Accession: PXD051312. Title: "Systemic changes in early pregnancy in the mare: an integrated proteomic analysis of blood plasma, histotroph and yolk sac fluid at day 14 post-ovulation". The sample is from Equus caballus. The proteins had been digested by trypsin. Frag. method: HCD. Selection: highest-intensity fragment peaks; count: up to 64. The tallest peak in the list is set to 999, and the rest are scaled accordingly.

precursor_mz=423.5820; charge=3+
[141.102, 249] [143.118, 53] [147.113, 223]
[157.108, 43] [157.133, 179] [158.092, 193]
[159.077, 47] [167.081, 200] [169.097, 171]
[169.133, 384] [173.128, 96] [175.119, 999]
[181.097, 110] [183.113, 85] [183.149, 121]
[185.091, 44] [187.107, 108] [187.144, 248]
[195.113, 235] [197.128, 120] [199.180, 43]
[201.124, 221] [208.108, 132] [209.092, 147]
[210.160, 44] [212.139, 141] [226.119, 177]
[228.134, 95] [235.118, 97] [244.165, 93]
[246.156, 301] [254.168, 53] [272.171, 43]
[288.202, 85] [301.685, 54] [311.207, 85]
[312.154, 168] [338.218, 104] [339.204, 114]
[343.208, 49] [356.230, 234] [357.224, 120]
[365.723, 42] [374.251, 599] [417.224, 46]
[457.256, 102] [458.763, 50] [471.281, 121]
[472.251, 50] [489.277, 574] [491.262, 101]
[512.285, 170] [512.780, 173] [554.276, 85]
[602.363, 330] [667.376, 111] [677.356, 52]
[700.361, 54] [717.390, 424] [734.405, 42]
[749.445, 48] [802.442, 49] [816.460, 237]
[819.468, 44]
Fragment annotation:
  157.108 y1-H2O+
  158.092 y1-NH3+
  169.133 int PV-CO
  175.119 y1+
  197.128 int PV
  210.160 b2-H2O+
  226.119 int QP
  228.134 int VQ
  246.156 y2+
  301.685 y5++
  312.154 int PVD
  338.218 b3-H2O+
  339.204 b3-NH3+
  356.230 b3+
  357.224 y3-NH3+
  374.251 y3+
  457.256 y8++
  472.251 y4-NH3+
  489.277 y4+
  602.363 y5+
  667.376 b6+
  700.361 y6-NH3+
  717.390 y6+
  816.460 y7+
Sequences that fit:
#1 KVQPVDLDKAR (prob. 99%)
Mass error: -0.5 ppm
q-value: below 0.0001